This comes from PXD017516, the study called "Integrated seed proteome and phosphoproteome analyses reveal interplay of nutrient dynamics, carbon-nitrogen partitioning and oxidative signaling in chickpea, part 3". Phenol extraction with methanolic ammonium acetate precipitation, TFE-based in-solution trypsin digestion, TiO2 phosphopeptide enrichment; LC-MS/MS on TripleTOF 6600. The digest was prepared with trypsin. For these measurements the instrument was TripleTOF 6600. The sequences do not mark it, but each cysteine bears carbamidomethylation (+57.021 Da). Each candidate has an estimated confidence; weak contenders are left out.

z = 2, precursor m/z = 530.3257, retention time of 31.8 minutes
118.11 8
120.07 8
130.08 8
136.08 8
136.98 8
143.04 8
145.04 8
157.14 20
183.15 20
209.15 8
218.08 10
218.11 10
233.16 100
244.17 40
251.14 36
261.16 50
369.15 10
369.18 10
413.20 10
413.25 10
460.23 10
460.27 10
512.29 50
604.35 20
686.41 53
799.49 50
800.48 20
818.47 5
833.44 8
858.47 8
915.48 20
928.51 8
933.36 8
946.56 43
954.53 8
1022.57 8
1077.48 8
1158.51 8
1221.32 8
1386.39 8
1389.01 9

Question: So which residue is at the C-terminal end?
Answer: K (lysine).

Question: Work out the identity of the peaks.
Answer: 686.41 y6, 799.49 y7, 946.56 y8, 261.16 b2, 233.16 a2

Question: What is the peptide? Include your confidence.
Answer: IFIETVLPK
Estimated probability: 0.98

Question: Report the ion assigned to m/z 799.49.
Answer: m/z 799.49 is y7: the last 7 residues (IETVLPK), charge 1+.